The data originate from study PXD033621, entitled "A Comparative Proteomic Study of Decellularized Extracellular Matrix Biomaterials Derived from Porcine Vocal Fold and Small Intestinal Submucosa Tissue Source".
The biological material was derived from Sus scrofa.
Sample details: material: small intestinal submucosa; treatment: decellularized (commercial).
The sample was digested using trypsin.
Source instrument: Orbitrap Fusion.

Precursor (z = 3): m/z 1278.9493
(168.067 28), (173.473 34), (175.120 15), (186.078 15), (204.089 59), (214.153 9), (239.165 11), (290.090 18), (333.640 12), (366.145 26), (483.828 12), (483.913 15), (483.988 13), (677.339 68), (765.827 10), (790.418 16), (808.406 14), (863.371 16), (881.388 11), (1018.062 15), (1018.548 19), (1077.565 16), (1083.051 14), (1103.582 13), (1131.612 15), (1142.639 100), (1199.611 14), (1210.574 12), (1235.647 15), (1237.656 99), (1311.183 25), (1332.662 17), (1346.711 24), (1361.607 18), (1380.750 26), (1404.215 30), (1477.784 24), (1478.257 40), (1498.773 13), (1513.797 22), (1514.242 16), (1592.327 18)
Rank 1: FGSSDSAGTAFDAFPDQVAIQLNDTHPALAIP[Oxidation]ELM[Oxidation]R (confidence 40%); or anything else (confidence 60%)
Marked peaks:
y1: 175.120
y5: 677.339
y6: 790.418
y10: 1142.639
y12: 1380.750
y18²⁺: 1018.062
y20²⁺: 1131.612
y22²⁺: 1237.656
y23²⁺: 1311.183
y24²⁺: 1346.711
y25²⁺: 1404.215
y29²⁺: 1592.327
b10: 881.388
b10-H2O: 863.371
b30-H2O²⁺: 1514.242